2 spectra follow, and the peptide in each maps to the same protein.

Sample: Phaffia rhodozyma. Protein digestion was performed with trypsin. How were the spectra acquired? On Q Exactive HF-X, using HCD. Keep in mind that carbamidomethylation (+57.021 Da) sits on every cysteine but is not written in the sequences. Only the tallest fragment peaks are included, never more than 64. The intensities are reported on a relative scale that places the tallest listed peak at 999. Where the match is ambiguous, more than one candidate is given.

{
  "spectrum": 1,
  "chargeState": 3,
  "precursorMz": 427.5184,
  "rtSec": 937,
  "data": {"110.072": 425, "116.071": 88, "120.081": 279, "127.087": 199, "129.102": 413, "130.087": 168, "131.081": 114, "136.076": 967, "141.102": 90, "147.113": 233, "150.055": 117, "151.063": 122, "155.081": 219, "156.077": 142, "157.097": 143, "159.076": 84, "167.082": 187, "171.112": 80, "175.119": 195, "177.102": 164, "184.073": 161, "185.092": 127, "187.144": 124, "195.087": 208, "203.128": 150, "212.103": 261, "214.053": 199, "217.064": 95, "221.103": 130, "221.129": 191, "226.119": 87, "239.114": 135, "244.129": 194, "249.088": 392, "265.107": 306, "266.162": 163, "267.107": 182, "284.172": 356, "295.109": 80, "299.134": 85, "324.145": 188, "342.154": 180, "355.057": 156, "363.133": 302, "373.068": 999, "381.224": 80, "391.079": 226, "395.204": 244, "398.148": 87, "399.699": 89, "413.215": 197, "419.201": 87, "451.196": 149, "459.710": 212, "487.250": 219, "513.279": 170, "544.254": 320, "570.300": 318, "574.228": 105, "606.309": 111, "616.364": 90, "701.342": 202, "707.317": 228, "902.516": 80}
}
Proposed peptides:
1) TM(+15.99)NPNYMEHK: 0.99
Fragment ions: Imm-H = 110.072; y1-H2O = 129.102; y1-NH3 = 130.087; Imm-Y = 136.076; y1 = 147.113; b2-CH4SO = 185.092; b2 = 249.088; y2-H2O = 266.162; y2 = 284.172; b3-CH4SO = 299.134; b3 = 363.133; y3-H2O = 395.204; MEH internal = 398.148; y3 = 413.215; y7-NH3++ = 451.196; y7++ = 459.710; y4 = 544.254; b5 = 574.228; y5 = 707.317

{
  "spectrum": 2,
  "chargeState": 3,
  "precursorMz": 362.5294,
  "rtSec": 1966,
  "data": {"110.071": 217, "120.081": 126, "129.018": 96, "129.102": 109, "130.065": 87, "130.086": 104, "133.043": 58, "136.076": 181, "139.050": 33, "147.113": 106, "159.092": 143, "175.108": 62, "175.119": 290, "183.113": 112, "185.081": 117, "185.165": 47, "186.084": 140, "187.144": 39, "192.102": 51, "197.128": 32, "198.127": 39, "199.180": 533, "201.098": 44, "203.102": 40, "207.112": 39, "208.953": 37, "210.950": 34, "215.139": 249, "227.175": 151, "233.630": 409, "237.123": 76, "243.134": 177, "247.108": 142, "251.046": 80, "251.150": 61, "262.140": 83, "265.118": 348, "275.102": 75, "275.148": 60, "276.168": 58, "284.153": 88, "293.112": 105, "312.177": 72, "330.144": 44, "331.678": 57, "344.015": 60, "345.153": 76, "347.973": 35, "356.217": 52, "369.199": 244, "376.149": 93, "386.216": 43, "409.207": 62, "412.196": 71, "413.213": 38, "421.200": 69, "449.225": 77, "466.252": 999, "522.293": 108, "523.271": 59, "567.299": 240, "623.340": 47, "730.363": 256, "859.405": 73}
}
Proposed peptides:
1) LLEYTPGHR: 0.99
Fragment ions: Imm-H = 110.071; Imm-Y = 136.076; y1 = 175.119; a2 = 199.180; LE-CO internal = 215.139; b2 = 227.175; y4++ = 233.630; YT-CO internal = 237.123; LE internal = 243.134; YT-H2O internal = 247.108; YT internal = 265.118; EY-H2O internal = 275.102; y5-H2O++ = 275.148; y5++ = 284.153; EY internal = 293.112; y2 = 312.177; b3 = 356.217; y3 = 369.199; y7-H2O++ = 421.200; y4-NH3 = 449.225; y4 = 466.252; y5 = 567.299; y6 = 730.363; y7 = 859.405

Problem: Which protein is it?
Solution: Pkinase-domain-containing protein (A0A0F7SEJ6).

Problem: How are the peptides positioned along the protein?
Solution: TMNPNYMEHK (279-288), LLEYTPGHR (316-324).

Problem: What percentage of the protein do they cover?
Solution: 5%, that is 19 of 405 residues.